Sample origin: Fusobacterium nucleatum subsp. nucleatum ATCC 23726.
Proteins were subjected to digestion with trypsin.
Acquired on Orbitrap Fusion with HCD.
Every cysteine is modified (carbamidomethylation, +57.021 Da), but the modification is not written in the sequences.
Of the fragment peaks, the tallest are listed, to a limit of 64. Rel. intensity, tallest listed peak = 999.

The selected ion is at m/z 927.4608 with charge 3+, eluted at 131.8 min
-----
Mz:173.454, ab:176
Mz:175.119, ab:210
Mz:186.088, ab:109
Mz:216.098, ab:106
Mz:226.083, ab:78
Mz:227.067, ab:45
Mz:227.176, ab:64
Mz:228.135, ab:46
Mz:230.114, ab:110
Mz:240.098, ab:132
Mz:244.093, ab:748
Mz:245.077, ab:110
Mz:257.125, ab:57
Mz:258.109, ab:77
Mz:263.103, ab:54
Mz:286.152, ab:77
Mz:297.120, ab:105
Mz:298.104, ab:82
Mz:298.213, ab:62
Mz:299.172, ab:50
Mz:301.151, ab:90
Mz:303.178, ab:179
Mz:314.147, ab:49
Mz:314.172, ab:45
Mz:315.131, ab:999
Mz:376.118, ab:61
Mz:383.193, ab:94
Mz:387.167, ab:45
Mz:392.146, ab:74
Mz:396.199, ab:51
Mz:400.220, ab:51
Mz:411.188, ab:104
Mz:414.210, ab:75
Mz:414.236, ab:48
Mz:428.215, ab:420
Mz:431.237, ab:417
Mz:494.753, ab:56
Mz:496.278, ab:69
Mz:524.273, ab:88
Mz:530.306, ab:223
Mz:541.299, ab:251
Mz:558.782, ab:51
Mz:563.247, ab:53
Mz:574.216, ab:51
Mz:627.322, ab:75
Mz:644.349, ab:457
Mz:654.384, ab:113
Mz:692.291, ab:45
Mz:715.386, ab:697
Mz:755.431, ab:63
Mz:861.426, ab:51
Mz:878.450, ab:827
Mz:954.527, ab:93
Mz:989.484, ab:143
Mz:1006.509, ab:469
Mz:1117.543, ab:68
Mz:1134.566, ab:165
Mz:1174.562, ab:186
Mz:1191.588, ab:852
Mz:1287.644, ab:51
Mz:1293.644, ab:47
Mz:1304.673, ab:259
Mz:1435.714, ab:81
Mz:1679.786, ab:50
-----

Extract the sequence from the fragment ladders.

The precursor at m/z 927.4608 with charge 3+ has a neutral mass of 2779.361 Da.

y series, read from the C-terminus, beginning at water plus a proton (19.018):
y1 175.119: +156.101 = R
y2 303.178: +128.059 = Q
y3 431.237: +128.059 = Q
y4 530.306: +99.069 = V
y5 644.349: +114.043 = N
y6 715.386: +71.037 = A
y7 878.450: +163.064 = Y
y8 1006.509: +128.059 = Q
y9 1134.566: +128.057 = Q
y10 1191.588: +57.022 = G
y11 1304.673: +113.085 = L/I
y12 1435.714: +131.041 = M
y14 1679.786: +244.072 = tentatively D + E, or M(+15.99) + P, order unknown
Step from the final y ion to the whole peptide (MH+): 1100.58 = a stretch that the mass alone does not identify

b-ion ladder, read starting at the N-terminus, from a single proton (1.007):
b2 244.093: +243.086 = tentatively D + Q, or E + N, or G + W, order unknown
b3 315.131: +71.038 = A
b4 428.215: +113.084 = L/I
b5 541.299: +113.084 = L/I
b6 654.384: +113.085 = L/I
b7 755.431: +101.047 = T
b9 954.527: +199.096 = tentatively A + Q, order unknown

From b 954.527, y 1679.786 and the neutral mass: 147.06 = F

Sequence with mass gaps: <243.086>ALLLT<199.096>F<244.072>MLGQQYANVQQR. L is written for L/I.

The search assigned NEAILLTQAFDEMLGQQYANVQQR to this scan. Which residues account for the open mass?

243.086 Da is NE, whose residues add up to 243.086.
199.096 Da is QA, whose residues add up to 199.096.
244.072 Da is DE, whose residues add up to 244.070.
The whole peptide comes to 2779.360 Da, against 2779.361 measured.

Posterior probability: 0.99
Fragment annotation: 315.131 b3; 1191.588 y10; 878.450 y7; 244.093 b2; 715.386 y6; 1006.509 y8; 644.349 y5; 428.215 b4; 431.237 y3; 1304.673 y11; 541.299 b5; 530.306 y4; 175.119 y1; 1174.562 y10-17; 303.178 y2; 1134.566 y9; 989.484 y8-17; 654.384 b6; 230.114 int. TQ; 245.077 int. DE; 186.088 int. GQ; 216.098 a2; 297.120 b3-18; 411.188 b4-17; 954.527 b9; 301.151 int. TQA; 524.273 b5-17; 298.104 b3-17; 1435.714 y12; 226.083 b2-18; 286.152 y2-17; 627.322 y5-17; 414.210 y3-17; 392.146 int. FDE; 1117.543 y9-17; 227.176 int. IL; 755.431 b7; 298.213 int. AIL; 376.118 int. DEM; 257.125 int. QQ; 263.103 int. FD; 400.220 a4; 1287.644 y11-17; 861.426 y7-17; 299.172 int. LGQ; 1679.786 y14; 314.147 int. GQQ; 414.236 int. LTQA; 228.135 int. VQ; 314.172 int. EAI; 227.067 b2-17